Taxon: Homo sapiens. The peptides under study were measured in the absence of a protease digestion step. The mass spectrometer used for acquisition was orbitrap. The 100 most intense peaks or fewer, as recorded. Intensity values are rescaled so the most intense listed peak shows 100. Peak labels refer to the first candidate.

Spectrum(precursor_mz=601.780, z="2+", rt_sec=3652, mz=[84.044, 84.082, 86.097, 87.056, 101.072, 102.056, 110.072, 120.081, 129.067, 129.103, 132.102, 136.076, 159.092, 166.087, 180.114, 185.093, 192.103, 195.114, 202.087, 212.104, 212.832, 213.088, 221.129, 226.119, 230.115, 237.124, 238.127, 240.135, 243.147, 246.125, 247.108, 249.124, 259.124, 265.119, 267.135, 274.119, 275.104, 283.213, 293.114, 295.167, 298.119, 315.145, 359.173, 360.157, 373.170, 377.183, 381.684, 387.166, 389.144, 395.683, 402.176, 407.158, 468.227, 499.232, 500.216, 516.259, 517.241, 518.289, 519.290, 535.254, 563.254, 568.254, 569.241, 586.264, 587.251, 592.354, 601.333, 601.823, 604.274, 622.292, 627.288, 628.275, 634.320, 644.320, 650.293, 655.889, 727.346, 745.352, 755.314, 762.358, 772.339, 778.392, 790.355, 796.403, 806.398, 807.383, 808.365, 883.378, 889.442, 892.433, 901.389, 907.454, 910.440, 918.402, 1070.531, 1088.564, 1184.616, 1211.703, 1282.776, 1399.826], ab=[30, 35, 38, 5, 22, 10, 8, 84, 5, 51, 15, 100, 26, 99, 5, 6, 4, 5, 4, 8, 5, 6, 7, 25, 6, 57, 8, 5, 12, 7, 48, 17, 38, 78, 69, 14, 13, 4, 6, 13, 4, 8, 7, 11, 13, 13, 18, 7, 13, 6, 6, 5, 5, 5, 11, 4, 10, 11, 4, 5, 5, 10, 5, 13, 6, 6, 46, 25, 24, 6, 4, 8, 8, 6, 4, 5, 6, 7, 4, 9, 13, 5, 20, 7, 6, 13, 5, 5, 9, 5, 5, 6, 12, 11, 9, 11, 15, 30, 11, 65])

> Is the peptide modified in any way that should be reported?
No, none.

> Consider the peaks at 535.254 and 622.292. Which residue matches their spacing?
Gap of 87.038 observed, consistent with residue mass 87.032 for serine (S).

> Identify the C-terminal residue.
It is phenylalanine (F).

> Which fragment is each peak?
84.044 Imm-E-18; 84.082 Imm-K-17; 87.056 Imm-N; 101.072 Imm-Q; 102.056 a(1); 120.081 Imm-F; 136.076 Imm-Y; 159.092 Imm-W; 166.087 y(1); 212.104 internal QT-18; 230.115 internal QT; 243.147 internal NK; 246.125 internal SW-28; 249.124 y(2)-18; 259.124 b(4)-18^2+; 265.119 a(2); 267.135 y(2); 274.119 internal SW; 275.104 b(2)-18; 293.114 b(2); 315.145 internal WQ; 377.183 y(3)-18; 389.144 b(3)-18; 395.683 b(6)-18^2+; 402.176 internal SWQ; 407.158 b(3); 516.259 internal NKSW; 517.241 b(4)-18; 535.254 b(4); 604.274 b(5)-18; 622.292 b(5); 650.293 y(5)-18; 778.392 y(6)-18; 790.355 b(6)-18; 796.403 y(6); 808.365 b(6); 892.433 y(7)-18; 910.440 y(7)

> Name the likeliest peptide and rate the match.
1. EYNKSWQTF (confident, 99%)

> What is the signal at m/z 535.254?
m/z 535.254 corresponds to b(4), i.e. the first 4 residues (EYNK), charge 1+.

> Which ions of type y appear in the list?
y1, y2, y6 and y7.

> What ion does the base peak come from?
m/z 136.076 is identified as Imm-Y, representing the immonium ion of tyrosine.

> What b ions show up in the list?
b2, b3, b4, b5 and b6.